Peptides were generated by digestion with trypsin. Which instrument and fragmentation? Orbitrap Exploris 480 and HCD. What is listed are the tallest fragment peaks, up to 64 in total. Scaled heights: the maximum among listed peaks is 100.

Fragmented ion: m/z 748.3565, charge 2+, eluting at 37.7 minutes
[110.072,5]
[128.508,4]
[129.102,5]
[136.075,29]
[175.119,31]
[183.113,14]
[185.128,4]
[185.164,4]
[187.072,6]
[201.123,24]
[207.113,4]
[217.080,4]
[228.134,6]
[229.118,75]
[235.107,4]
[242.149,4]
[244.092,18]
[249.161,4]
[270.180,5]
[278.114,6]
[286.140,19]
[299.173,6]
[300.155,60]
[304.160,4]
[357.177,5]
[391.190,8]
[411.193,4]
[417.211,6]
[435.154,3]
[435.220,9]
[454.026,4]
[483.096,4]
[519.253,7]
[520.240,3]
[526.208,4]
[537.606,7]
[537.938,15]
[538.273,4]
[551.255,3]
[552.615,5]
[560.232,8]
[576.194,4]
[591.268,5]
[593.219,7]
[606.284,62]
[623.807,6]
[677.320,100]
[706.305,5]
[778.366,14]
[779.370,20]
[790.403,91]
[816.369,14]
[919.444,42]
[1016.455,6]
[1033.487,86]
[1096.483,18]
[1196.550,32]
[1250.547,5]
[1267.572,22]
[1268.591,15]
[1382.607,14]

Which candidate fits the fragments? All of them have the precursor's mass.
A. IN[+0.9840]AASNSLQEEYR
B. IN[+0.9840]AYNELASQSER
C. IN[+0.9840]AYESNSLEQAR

Option: B; peptide: IN[+0.9840]AYNELASQSER. How many b and y ions does each candidate match? 6 for A, 14 for B and 8 for C.

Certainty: secure, 99%
Labelled peaks:
136.075  Y immonium
175.119  y1+
185.128  int LA
187.072  int N[+0.9840]A
201.123  a2+
207.113  int AY-CO
217.080  int SE
229.118  b2+
235.107  int AY
244.092  int NE
278.114  int YN
300.155  b3+
304.160  y2+
357.177  int NEL
391.190  y3+
519.253  y4+
520.240  int YNEL
560.232  b5-NH3+
606.284  y5+
677.320  y6+
706.305  b6+
790.403  y7+
919.444  y8+
1016.455  y9-NH3+
1033.487  y9+
1196.550  y10+
1382.607  y12+